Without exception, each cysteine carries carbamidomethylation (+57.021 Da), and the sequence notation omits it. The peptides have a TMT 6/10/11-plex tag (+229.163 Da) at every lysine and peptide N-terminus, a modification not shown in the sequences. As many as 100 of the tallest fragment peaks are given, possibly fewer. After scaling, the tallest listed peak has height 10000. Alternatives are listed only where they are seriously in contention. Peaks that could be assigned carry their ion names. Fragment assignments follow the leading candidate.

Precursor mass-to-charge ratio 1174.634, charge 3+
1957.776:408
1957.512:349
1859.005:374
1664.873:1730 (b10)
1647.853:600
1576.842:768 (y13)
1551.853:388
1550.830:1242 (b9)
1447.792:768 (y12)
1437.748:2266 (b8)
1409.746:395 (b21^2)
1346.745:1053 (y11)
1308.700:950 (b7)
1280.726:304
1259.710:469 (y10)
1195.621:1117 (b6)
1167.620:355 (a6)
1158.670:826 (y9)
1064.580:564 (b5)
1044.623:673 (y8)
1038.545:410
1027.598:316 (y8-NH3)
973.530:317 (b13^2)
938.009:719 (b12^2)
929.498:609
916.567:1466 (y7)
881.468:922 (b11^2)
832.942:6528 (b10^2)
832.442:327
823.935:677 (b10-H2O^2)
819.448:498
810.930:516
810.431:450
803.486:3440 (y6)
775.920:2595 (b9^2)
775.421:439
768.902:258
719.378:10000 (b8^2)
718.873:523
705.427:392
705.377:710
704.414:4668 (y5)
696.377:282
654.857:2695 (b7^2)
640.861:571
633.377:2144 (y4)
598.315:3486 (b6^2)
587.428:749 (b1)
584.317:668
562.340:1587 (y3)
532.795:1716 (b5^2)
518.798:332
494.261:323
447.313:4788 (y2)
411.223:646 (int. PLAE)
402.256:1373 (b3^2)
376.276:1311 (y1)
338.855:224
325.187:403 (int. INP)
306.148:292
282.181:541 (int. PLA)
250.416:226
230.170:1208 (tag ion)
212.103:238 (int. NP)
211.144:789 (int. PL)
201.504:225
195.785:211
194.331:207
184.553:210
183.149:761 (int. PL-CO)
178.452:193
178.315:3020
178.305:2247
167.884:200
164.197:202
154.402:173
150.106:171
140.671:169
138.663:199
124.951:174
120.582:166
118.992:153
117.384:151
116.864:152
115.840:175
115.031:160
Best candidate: KTDCTMLEINPLAETSTNQLVAADAK - very high
Modified residues: only the fixed ones
Elemental formula: C142[13C]12H260N35[15N]3O50S2
Bonds covered: 23 of 25
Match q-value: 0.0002
Order not fixed by the main ion series: T2-D3, C4-T5

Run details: The sample originates from Arabidopsis thaliana. Conditions of this sample: strain: Col-4; material: seedlings; genotype: wild type; medium: half-strength Murashige and Skoog, 1% sucrose, agar; fraction: 5. Enzymatic digestion was performed using trypsin. Fragmentation was carried out by HCD, with Orbitrap Fusion Lumos as the instrument.